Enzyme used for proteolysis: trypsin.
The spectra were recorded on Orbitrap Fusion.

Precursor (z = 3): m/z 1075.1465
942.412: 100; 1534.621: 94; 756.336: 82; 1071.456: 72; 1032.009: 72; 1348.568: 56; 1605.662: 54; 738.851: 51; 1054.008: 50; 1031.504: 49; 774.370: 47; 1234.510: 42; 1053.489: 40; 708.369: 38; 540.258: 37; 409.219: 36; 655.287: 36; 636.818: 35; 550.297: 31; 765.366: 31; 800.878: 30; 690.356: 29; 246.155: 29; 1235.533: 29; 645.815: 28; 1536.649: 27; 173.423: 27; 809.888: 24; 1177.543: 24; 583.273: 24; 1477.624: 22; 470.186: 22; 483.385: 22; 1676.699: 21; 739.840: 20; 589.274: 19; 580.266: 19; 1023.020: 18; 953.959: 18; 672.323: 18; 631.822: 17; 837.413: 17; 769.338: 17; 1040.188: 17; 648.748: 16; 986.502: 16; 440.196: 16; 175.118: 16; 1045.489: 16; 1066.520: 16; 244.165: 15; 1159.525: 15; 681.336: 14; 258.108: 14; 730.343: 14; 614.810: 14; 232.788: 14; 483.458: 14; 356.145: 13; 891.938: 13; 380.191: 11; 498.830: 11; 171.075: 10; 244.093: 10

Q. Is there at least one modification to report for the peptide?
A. No, there is none to report.

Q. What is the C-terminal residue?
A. Arginine [R].

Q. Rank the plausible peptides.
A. ELHGIGTPEENLADAAAGENYEWTDMYAR
Estimated probability: 99%

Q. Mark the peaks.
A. 942.41 is y7+; 1534.62 is y12+; 756.34 is y6+; 1071.46 is y8+; 1348.57 is y10+; 1605.66 is y13+; 738.85 is b14++; 774.37 is b15++; 1234.51 is y9+; 708.37 is b7+; 540.26 is y4+; 409.22 is y3+; 655.29 is y5+; 636.82 is b12-H2O++; 550.30 is b5+; 765.37 is b15-H2O++; 800.88 is b16-H2O++; 690.36 is b7-H2O+; 246.16 is y2+; 645.82 is b12++; 809.89 is b16++; 1177.54 is b11+; 583.27 is int PEENL; 470.19 is int PEEN; 1676.70 is y14+; 589.27 is b11++; 580.27 is b11-H2O++; 672.32 is b13-H2O++; 175.12 is y1+; 1045.49 is b10-H2O+; 1159.53 is b11-H2O+; 681.34 is b13++; 258.11 is int ADA; 730.34 is b14-NH3++; 356.15 is int PEE; 380.19 is b3+; 244.09 is int EN

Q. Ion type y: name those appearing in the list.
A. y1, y2, y3, y4, y5, y6, y7, y8, y9, y10, y12, y13 and y14.

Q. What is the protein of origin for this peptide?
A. Rubrerythrin (rbr, A0ABV1D8T7, Enterocloster hominis), residues 64 to 92.